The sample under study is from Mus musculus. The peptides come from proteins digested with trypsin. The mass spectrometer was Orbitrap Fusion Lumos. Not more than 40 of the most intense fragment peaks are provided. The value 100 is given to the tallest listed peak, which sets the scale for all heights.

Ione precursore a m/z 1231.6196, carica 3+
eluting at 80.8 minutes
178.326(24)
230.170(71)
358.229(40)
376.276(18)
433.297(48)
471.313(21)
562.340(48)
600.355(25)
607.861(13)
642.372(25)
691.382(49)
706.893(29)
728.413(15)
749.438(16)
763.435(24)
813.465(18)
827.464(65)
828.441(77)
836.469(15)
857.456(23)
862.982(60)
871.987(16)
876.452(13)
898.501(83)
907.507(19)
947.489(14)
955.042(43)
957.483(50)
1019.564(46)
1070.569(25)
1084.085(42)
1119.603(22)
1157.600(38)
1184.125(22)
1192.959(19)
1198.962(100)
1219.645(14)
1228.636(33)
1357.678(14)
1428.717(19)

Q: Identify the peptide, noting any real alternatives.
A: [+229.1629]-QIEQEK[+229.1629]S[+79.9663]ELQAALEEAEASLEHEEGK[+229.1629]
P(correct): 0.99

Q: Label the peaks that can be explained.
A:
230.170	intact tag
358.229	b1
376.276	y1
433.297	y2
471.313	b2
562.340	y3
600.355	b3
607.861	b6++
642.372	b7-H3PO4++
691.382	y4
706.893	b8-H3PO4++
728.413	b4
763.435	b9-H3PO4++
827.464	b10-H3PO4++
828.441	y5
857.456	b5
862.982	b11-H3PO4++
876.452	b10++
898.501	b12-H3PO4++
947.489	b12++
955.042	b13-H3PO4++
957.483	y6
1019.564	b14-H3PO4++
1070.569	y7
1084.085	b15-H3PO4++
1119.603	b16-H3PO4++
1157.600	y8
1184.125	b17-H3PO4++
1198.962	p-H3PO4+++
1219.645	b18-H3PO4++
1228.636	y9
1357.678	y10
1428.717	y11

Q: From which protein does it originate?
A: Myosin-1 (Myh1, Q5SX40), residues 1539 to 1564.

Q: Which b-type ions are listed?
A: b1, b2, b3, b4, b5, b6, b10 and b12.

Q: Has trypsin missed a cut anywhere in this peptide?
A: Yes; the enzyme missed 1, after K6.

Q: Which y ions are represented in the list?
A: y1, y2, y3, y4, y5, y6, y7, y8, y9, y10 and y11.